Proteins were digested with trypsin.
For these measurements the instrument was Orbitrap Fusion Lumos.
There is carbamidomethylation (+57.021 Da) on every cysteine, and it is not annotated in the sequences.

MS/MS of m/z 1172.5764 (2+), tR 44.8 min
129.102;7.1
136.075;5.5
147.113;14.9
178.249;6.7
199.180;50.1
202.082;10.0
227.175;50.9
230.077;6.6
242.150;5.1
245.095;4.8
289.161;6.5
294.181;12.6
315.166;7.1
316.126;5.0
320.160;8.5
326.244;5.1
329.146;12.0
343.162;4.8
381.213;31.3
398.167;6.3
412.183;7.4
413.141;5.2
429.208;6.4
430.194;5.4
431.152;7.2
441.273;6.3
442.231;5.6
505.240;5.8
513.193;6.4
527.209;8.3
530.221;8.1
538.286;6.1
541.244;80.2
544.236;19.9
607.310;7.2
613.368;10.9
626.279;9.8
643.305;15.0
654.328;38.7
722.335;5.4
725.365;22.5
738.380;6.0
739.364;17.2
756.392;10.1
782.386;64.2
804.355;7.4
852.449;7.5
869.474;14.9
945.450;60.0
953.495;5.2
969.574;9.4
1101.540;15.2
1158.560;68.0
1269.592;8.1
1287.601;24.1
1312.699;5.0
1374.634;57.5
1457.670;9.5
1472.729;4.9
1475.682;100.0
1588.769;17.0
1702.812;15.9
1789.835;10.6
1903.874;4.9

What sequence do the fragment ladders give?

The precursor at m/z 1172.5764, charge 2+, has a neutral mass of 2343.138 Da.

From the C-terminus, the y series, with water plus one proton (19.018) as its origin:
y1 147.113: +128.095 = K
y2 294.181: +147.068 = F
y3 381.213: +87.032 = S
y4 541.244: +160.031 = C(+57.02)
y5 654.328: +113.084 = L/I
y6 725.365: +71.037 = A
y7 782.386: +57.021 = G
y8 945.450: +163.064 = Y
y? 1101.540: +156.090 = possibly R, or G + V
y? 1158.560: +57.020 = G
y? 1287.601: +129.041 = E
y? 1374.634: +87.033 = S
y? 1475.682: +101.048 = T
y? 1588.769: +113.087 = L/I
y? 1702.812: +114.043 = N
y? 1789.835: +87.023 = S
y? 1903.874: +114.039 = N
The last y ion falls 440.27 short of MH+, which corresponds to a gap that this step does not resolve

b series read N-terminus first; origin at a proton (1.007):
b2 227.175: +226.168 = maybe L/I + L/I
b3 326.244: +99.069 = V
b4 441.273: +115.029 = D
b? 756.392: +315.119 = possibly E + W
b? 869.474: +113.082 = L/I

Together the steps give (226.168 Da)VDNSNLTSEG(156.090 Da)YGALCSFK, with each open stretch written as its mass. L = Leu or Ile.

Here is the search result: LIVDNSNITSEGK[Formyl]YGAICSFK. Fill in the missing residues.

- LI: calculated 226.168, observed 226.168
- K[Formyl]: calculated 156.090, observed 156.090
Calculated mass 2343.142 Da; observed 2343.138 Da.

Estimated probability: 90%
What each peak is: y13 (1475.682), y4 (541.244), y10 (1158.560), y7 (782.386), y8 (945.450), y12 (1374.634), b2 (227.175), a2 (199.180), y5 (654.328), y3 (381.213), y11 (1287.601), y6 (725.365), b7-NH3 (739.364), y14 (1588.769), y15 (1702.812), y9 (1101.540), b8 (869.474), y1 (147.113), y2 (294.181), int VDN (329.146), y16 (1789.835), b7 (756.392), int NS (202.082), y13-H2O (1457.670), int K[Formyl]Y (320.160), y11-H2O (1269.592), b8-NH3 (852.449), int DNSN (431.152), y1-H2O (129.102), int SNI (315.166), int DN (230.077), int NSNI (429.208), b4 (441.273), b5-NH3 (538.286), b7-H2O (738.380), int IVDN (442.231), Imm-Y (136.075), int SEGK[Formyl] (430.194), b9-NH3 (953.495), int GAI (242.150), b3 (326.244), int NSN (316.126), y17 (1903.874), int EGK[Formyl] (343.162)